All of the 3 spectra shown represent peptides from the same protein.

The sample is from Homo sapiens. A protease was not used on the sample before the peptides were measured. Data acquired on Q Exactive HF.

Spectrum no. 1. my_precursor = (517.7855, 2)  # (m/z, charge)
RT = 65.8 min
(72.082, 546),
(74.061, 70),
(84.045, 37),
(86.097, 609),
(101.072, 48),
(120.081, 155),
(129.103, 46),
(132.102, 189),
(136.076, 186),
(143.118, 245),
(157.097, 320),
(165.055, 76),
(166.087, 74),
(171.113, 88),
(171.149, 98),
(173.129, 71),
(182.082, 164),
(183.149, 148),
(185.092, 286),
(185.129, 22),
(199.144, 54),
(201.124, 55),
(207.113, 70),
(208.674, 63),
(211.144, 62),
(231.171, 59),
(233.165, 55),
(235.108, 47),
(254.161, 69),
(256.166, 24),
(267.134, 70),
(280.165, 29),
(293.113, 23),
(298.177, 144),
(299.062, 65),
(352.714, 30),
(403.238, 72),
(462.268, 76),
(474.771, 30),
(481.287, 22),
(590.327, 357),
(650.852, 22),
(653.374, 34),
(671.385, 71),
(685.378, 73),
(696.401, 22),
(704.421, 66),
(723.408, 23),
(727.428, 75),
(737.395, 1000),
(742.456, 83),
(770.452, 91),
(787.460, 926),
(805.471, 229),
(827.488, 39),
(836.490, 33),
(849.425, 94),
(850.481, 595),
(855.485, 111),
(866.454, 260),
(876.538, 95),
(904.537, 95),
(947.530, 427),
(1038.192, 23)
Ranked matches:
#1 SPLFQRSSL - 99%
Fragment matches: immonium Q-NH3 84.05, immonium L/I 86.10, immonium Q 101.07, immonium F 120.08, y1 132.10, a2 157.10, int. PL-CO 183.15, b2 185.09, y2-H2O 201.12, int. PL 211.14, b3-H2O 280.17, b3 298.18, y4 462.27, y5 590.33, y6 737.40, y7 850.48, y8 947.53

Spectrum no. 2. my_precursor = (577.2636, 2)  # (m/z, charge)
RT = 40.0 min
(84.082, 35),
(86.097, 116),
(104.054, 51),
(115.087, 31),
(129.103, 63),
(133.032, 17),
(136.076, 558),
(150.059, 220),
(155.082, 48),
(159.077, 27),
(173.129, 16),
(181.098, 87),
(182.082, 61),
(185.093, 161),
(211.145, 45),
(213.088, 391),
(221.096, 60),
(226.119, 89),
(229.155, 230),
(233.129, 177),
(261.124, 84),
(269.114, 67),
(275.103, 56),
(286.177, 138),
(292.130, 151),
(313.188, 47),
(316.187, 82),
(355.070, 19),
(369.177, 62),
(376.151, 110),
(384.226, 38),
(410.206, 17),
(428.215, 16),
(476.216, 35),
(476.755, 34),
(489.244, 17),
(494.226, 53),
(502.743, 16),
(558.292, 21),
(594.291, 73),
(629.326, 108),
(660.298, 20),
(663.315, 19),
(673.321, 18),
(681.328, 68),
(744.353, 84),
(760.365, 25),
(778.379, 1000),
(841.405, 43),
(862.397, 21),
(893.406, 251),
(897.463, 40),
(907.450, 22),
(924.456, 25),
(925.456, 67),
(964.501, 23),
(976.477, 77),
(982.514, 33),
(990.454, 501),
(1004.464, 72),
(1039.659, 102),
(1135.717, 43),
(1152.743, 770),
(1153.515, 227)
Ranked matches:
#1 YPDPSKASSAM - 99%
Fragment matches: immonium K-NH3 84.08, immonium M 104.05, immonium Y 136.08, y1 150.06, int. AS 159.08, int. PS 185.09, int. PD 213.09, y2 221.10, a2 233.13, b2 261.12, int. PSK 313.19, b3 376.15, int. PSKA 384.23, int. DPSK 428.22, b10-NH3 2+ 494.23, b10 2+ 502.74, int. PSKASS 558.29, y6 594.29, y7-H2O 663.32, y7 681.33, y8-H2O 760.37, y8 778.38, y9 893.41, a10 976.48, y10 990.45, b10 1004.46, prec 1153.52

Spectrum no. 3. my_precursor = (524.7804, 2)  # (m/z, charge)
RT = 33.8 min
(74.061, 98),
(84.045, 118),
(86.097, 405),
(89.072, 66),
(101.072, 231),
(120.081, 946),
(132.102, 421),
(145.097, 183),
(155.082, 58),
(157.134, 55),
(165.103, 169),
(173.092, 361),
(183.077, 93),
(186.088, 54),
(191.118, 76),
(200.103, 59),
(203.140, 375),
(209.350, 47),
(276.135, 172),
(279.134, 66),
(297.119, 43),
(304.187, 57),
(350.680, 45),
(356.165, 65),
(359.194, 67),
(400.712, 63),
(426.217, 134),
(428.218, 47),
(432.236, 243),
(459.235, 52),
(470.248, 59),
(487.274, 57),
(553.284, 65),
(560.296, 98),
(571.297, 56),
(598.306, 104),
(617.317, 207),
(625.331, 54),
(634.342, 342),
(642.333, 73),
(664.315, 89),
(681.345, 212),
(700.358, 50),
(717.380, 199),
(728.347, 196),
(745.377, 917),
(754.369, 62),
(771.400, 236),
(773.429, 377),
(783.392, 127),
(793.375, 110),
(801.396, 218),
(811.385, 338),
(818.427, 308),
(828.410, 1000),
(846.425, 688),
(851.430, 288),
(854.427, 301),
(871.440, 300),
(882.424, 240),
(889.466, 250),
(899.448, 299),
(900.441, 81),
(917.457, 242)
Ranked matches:
#1 FQRQGQTAL - 99%
Fragment matches: immonium T 74.06, immonium Q-NH3 84.05, immonium L/I 86.10, immonium Q 101.07, immonium F 120.08, y1 132.10, int. TA-CO 145.10, int. TA-H2O 155.08, int. TA 173.09, int. QG 186.09, y2 203.14, b2 276.14, y3 304.19, b3 432.24, b8 2+ 459.24, int. QRQG 470.25, b4 560.30, b5 617.32, a6 717.38, b6-NH3 728.35, b6 745.38, y7 773.43, a7 818.43, b7-H2O 828.41, b7 846.43, a8 889.47, b8-H2O 899.45, b8-NH3 900.44, b8 917.46

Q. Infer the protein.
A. Mucin-16 (MUC16, Q8WXI7).